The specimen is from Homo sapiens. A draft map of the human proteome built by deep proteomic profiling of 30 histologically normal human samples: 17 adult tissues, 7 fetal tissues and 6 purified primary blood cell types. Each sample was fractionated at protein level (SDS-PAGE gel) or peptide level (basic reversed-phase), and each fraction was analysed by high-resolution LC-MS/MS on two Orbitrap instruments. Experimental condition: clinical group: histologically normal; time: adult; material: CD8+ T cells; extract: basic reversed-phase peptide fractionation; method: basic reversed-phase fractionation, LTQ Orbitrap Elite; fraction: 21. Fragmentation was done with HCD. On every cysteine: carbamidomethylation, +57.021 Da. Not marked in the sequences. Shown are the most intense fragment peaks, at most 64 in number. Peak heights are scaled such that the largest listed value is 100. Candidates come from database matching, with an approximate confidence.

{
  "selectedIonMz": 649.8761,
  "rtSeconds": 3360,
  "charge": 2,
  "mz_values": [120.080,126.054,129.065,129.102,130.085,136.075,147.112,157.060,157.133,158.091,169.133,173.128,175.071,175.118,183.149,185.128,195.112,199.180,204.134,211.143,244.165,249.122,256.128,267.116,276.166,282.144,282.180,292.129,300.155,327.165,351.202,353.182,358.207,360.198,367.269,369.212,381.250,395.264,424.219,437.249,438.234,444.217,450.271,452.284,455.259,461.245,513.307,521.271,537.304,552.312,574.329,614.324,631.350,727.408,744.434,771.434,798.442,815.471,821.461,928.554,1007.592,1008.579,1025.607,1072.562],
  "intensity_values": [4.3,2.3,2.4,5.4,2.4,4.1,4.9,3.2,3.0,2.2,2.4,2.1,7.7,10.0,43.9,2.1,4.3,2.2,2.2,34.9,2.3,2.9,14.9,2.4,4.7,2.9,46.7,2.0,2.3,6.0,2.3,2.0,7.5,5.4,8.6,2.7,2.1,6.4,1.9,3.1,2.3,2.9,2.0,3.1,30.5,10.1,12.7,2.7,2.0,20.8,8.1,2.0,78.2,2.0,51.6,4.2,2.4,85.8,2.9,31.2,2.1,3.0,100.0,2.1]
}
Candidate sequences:
1. SSVPLAIGLTGQR - 0.99
Chemical formula: C56H99N17O18 | Monoisotopic mass: 1297.7354 Da | Mass error: +1.7 ppm | Cleavages seen: 10 of 12 | Protein: RNA-binding protein 39 (RBM39, Q14498) | Protein positions: 205-217 | Observed mass: 1297.738 Da | Residues whose order the peaks leave open: G11-Q12
Labelled peaks:
157.060,b2-18
157.133,int(LA-28)
158.091,y1-17
175.071,b2
175.118,y1
183.149,int(PL-28)
185.128,int(LA)
211.143,int(PL)
256.128,b3-18
282.180,int(PLA)
353.182,b4-18
360.198,y3
381.250,int(VPLA)
395.264,int(PLAI)
444.217,y4-17
452.284,int(PLAIG)
461.245,y4
513.307,y10^2
537.304,b6-18
574.329,y5
614.324,y6-17
631.350,y6
727.408,y7-17
744.434,y7
798.442,y8-17
815.471,y8
928.554,y9
1007.592,y10-18
1008.579,y10-17
1025.607,y10